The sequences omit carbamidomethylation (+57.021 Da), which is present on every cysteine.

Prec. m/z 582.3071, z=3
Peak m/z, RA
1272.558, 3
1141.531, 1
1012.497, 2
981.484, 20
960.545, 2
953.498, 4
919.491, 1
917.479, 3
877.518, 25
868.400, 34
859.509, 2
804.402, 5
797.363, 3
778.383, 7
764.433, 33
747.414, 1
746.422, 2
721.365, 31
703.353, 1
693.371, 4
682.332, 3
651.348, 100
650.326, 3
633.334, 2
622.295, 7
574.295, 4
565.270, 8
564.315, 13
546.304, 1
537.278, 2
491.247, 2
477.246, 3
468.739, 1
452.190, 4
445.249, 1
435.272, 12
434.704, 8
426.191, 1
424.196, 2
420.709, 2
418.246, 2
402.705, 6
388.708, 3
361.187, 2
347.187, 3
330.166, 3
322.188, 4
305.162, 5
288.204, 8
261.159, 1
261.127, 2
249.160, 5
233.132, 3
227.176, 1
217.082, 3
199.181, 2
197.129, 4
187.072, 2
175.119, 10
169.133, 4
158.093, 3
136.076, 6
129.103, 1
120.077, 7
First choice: ADQHLGVM(ox)LLSEIFR - 99%
Modified residues: oxidation on M8
Molecular formula: C77H125N21O23S
Theoretical neutral mass: 1743.8978 Da
Precursor error: +1.0 ppm
Intensity explained: 80%
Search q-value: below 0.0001
From protein: Mitochondrial fission 1 protein (SMACR_01677, A0A8S8ZYL6)
Position in protein: 52-66
Residues the ladder does not order: A1-D2, Q3-H4
Fragment matches: y(5) at 651.348, b(8) at 868.400, y(6) at 764.433, b(7) at 721.365, y(7) at 877.518, b(9) at 981.484, y(4) at 564.315, y(3) at 435.272, y(1) at 175.119, b(5) at 565.270, b(8)++ at 434.704, b(6) at 622.295, y(2)-NH3 at 305.162, b(8)-CH4SO at 804.402, y(2) at 322.188, a(7) at 693.371, b(4) at 452.190, SE internal at 217.082, LSE internal at 330.166, M(ox)L-CO internal at 233.132, y(1)-NH3 at 158.093, y(6)-H2O at 746.422, a(5) at 537.278, b(2) at 187.072, y(5)-H2O at 633.334, y(3)-NH3 at 418.246, LL-CO internal at 199.181, y(7)-H2O at 859.509, b(9)++ at 491.247, M(ox)L internal at 261.127, a(4) at 424.196, b(7)++ at 361.187, LL internal at 227.176, IF internal at 261.159, y(4)-H2O at 546.304, b(8)-NH3++ at 426.191, b(7)-H2O at 703.353

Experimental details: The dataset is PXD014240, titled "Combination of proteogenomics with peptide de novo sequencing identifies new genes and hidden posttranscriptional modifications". The sample was taken from Sordaria macrospora. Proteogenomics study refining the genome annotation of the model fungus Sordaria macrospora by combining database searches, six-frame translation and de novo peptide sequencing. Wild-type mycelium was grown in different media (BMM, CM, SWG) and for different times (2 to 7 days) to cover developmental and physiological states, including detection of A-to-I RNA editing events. Sample details: strain: R19027 (wild type); genotype: wild type; genome: PRJNA391581; material: mycelium; time: 7 days; medium: BMM liquid medium; method: trypsin digestion, pH 8. Digestion was done with trypsin.